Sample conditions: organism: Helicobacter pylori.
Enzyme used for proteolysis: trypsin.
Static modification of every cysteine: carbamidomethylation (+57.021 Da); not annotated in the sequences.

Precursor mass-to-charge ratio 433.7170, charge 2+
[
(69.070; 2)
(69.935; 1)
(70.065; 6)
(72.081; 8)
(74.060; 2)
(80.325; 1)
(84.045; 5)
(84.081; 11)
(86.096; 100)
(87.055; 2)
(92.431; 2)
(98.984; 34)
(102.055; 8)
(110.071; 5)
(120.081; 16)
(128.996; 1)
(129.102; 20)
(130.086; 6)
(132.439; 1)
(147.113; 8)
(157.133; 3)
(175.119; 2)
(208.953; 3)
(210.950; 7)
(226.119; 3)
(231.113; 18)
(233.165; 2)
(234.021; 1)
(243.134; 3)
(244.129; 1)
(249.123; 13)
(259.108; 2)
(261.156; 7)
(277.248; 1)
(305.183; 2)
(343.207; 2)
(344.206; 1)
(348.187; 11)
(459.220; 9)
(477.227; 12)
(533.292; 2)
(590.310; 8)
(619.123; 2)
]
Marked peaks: 147.113 is y1 +K, 261.156 is y2 +N, 348.187 is y3 +S, 477.227 is y4 +E, 590.310 is y5 +I, 129.102 is y1-H2O, 130.086 is y1-NH3, 244.129 is y2-NH3, 459.220 is y4-H2O, 259.108 is b2-H2O, 102.055 is a1, 249.123 is a2, 243.134 is int IE, 84.045 is Imm-E-H2O, 84.081 is Imm-K-NH3, 86.096 is Imm-L/I, 87.055 is Imm-N, 120.081 is Imm-F
Top candidate: EFIESNK
Confidence in the match: 99%
Runners-up: nothing close
PTMs: none; Calculated mass: 865.4181 Da; Intensity explained: 68%; Backbone bonds with an ion: 5 of 6; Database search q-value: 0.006; Species: Helicobacter pylori; Order taken from the database: E1-F2